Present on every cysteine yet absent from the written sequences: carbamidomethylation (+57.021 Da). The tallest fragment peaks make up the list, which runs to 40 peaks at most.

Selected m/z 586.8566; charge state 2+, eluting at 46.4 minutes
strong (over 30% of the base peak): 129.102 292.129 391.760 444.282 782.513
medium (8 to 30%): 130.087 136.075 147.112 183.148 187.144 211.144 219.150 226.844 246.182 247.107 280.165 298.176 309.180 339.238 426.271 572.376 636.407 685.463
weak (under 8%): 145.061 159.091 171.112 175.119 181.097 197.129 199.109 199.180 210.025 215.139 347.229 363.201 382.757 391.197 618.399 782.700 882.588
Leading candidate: SGFVPLKPTVK
Estimated confidence: almost certain
Mods: none | Calculated mass: 1171.6965 Da | Precursor mass error: +1.8 ppm | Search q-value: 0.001 | Protein: Alpha-2-macroglobulin (A2M, F6RI47) | Protein positions: 1389-1399 | Protein's organism: Equus caballus | Peptide ends: one end was not made by the enzyme | Order not fixed by the main ion series: S1-G2
What each peak is: 129.102 y_1-H2O | 130.087 y_1-NH3 | 145.061 b_2 | 147.112 y_1 | 171.112 internal PT-CO | 181.097 internal PT-H2O | 183.148 internal PL-CO | 197.129 internal VP | 199.109 internal PT | 211.144 internal PL | 246.182 y_2 | 280.165 internal PTV-H2O | 292.129 b_3 | 298.176 internal PTV | 339.238 internal PLK | 347.229 y_3 | 363.201 a_4 | 382.757 y_7-H2O^2 | 391.197 b_4 | 391.760 y_7^2 | 426.271 y_4-H2O | 444.282 y_4 | 572.376 y_5 | 636.407 internal PLKPTV | 685.463 y_6 | 782.513 y_7

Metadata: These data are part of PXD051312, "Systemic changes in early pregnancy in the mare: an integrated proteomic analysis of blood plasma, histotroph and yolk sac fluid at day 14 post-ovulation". The analysed material came from Equus caballus. The digest was prepared with trypsin. Fragmentation mode: HCD.